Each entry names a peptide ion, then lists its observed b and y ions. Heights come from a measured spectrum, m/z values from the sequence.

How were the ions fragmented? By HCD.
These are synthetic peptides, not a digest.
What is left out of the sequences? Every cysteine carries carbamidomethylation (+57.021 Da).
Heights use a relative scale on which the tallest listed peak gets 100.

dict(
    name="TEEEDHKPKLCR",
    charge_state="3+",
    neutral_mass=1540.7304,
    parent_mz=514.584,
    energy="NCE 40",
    peak_list=[
    (175.119, 11, "y1"),
    (231.098, 20, "b2"),
    (335.150, 5, "y2"),
    (337.194, 8, "y5^2+"),
    (401.242, 4, "y6^2+"),
    (448.234, 6, "y3"),
    (469.771, 17, "y7^2+"),
    (527.285, 5, "y8^2+"),
    (591.806, 4, "y9^2+"),
    (656.327, 23, "y10^2+"),
    (673.381, 100, "y5"),
    (720.849, 9, "y11^2+"),
    (801.476, 19, "y6")
]
)

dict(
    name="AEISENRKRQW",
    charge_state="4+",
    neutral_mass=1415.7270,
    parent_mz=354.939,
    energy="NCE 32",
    peak_list=[
    (201.087, 4, "b2"),
    (205.097, 3, "y1"),
    (368.528, 2, "y8^3+"),
    (444.252, 18, "y6^2+"),
    (489.257, 4, "y3"),
    (508.773, 14, "y7^2+"),
    (552.289, 100, "y8^2+"),
    (608.831, 5, "y9^2+"),
    (617.352, 7, "y4")
]
)

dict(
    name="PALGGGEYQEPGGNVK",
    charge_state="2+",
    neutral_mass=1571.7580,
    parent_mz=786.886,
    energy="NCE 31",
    peak_list=[
    (147.113, 17, "y1"),
    (169.097, 74, "b2"),
    (246.181, 7, "y2"),
    (282.181, 26, "b3"),
    (339.203, 6, "b4"),
    (474.267, 6, "y5"),
    (571.320, 100, "y6"),
    (582.288, 11, "b7"),
    (700.362, 21, "y7"),
    (702.841, 13, "y14^2+"),
    (745.352, 11, "b8"),
    (828.421, 11, "y8"),
    (873.410, 10, "b9"),
    (991.484, 32, "y9"),
    (1002.453, 22, "b10"),
    (1177.548, 8, "y11"),
    (1234.570, 20, "y12"),
    (1291.591, 50, "y13"),
    (1404.675, 22, "y14"),
    (1475.713, 11, "y15")
]
)

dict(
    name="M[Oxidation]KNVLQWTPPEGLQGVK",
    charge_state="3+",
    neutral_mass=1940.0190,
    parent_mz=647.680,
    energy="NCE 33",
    peak_list=[
    (147.113, 10, "y1"),
    (276.138, 4, "b2"),
    (303.203, 3, "y3"),
    (365.699, 3, "b6^2+"),
    (390.181, 3, "b3"),
    (414.235, 18, "y8^2+"),
    (431.261, 3, "y4"),
    (458.739, 3, "b7^2+"),
    (462.761, 74, "y9^2+"),
    (489.249, 8, "b4"),
    (509.263, 4, "b8^2+"),
    (513.285, 2, "y10^2+"),
    (601.367, 8, "y6"),
    (602.333, 10, "b5"),
    (730.392, 24, "b6"),
    (827.462, 46, "y8"),
    (916.471, 3, "b7"),
    (924.515, 100, "y9"),
    (1017.519, 3, "b8"),
    (1025.563, 8, "y10"),
    (1211.624, 3, "b10"),
    (1211.642, 3, "y11")
]
)

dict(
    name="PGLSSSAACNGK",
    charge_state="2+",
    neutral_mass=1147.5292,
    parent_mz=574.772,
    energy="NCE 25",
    peak_list=[
    (147.113, 8, "y1"),
    (155.081, 58, "b2"),
    (204.134, 12, "y2"),
    (268.166, 57, "b3"),
    (318.177, 12, "y3"),
    (355.198, 25, "b4"),
    (442.230, 11, "b5"),
    (478.208, 16, "y4"),
    (497.735, 7, "y10^2+"),
    (529.262, 10, "b6"),
    (549.245, 30, "y5"),
    (600.299, 13, "b7"),
    (620.282, 30, "y6"),
    (671.336, 9, "b8"),
    (707.314, 43, "y7"),
    (794.346, 58, "y8"),
    (881.378, 100, "y9"),
    (994.462, 21, "y10"),
    (1051.484, 42, "y11")
]
)

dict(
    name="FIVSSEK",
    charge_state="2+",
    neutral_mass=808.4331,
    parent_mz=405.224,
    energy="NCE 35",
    peak_list=[
    (147.113, 64, "y1"),
    (261.160, 17, "b2"),
    (276.155, 10, "y2"),
    (363.187, 30, "y3"),
    (450.219, 40, "y4"),
    (549.288, 100, "y5"),
    (662.372, 16, "y6")
]
)

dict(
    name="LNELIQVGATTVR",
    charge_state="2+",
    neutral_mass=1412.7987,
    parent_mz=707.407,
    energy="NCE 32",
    peak_list=[
    (175.119, 14, "y1"),
    (228.134, 38, "b2"),
    (357.177, 68, "b3"),
    (470.261, 34, "b4"),
    (547.320, 6, "y5"),
    (583.345, 4, "b5"),
    (604.341, 75, "y6"),
    (703.410, 45, "y7"),
    (831.468, 100, "y8"),
    (944.552, 75, "y9"),
    (1057.636, 31, "y10"),
    (1186.679, 21, "y11")
]
)

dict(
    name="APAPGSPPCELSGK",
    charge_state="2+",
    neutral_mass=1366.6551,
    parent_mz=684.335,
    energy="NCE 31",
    peak_list=[
    (147.113, 21, "y1"),
    (169.097, 46, "b2"),
    (204.134, 6, "y2"),
    (240.134, 34, "b3"),
    (291.166, 7, "y3"),
    (444.218, 7, "y8^2+"),
    (481.241, 8, "b6"),
    (564.771, 100, "y11^2+"),
    (600.290, 21, "y12^2+"),
    (648.816, 13, "y13^2+"),
    (790.376, 13, "y7"),
    (887.429, 62, "y8"),
    (974.461, 13, "y9"),
    (1031.483, 17, "y10"),
    (1128.535, 49, "y11"),
    (1199.573, 15, "y12")
]
)